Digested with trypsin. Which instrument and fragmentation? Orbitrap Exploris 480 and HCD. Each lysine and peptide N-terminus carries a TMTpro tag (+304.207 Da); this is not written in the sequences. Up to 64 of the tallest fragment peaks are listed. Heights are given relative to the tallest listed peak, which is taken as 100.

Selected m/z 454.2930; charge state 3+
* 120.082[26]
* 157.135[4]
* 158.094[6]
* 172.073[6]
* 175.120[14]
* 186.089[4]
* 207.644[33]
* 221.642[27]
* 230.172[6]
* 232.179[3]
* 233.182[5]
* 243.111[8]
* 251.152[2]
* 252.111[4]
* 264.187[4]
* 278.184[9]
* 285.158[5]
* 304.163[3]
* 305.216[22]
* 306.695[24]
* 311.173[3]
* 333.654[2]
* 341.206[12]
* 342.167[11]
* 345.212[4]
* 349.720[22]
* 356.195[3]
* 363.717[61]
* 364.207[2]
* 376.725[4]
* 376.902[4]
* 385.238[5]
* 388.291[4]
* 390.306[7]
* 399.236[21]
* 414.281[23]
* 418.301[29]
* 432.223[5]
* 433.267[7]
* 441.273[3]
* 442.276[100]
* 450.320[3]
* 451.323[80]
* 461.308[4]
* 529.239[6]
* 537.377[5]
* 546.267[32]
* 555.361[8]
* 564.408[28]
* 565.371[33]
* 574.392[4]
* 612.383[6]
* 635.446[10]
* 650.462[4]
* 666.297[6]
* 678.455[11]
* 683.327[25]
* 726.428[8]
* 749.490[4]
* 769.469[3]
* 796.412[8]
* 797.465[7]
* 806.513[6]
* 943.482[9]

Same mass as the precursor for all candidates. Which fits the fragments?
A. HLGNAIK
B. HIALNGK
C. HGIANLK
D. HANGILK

The answer is HLGNAIK, option A. b and y ions with a match: 15 for A, 6 for B, 10 for C and 6 for D.

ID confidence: 99%
Peak labels: 158.094 = NA-CO internal, 172.073 = GN internal, 186.089 = NA internal, 221.642 = b1++, 243.111 = GNA internal, 278.184 = b2++, 285.158 = LGN internal, 305.216 = cleaved tag, 306.695 = b3++, 356.195 = LGNA internal, 363.717 = b4++, 399.236 = b5++, 414.281 = a1, 442.276 = b1, 451.323 = y1, 555.361 = b2, 564.408 = y2, 612.383 = b3, 635.446 = y3, 726.428 = b4, 749.490 = y4, 769.469 = a5, 797.465 = b5, 806.513 = y5
Apparently also in the isolation window: LFIHNQER, charge 3, m/z 454.26; its peaks: 175.120 = y1, 304.163 = y2, 432.223 = y3, 546.267 = y4, 565.371 = b2, 678.455 = b3, 683.327 = y5, 796.412 = y6, 943.482 = y7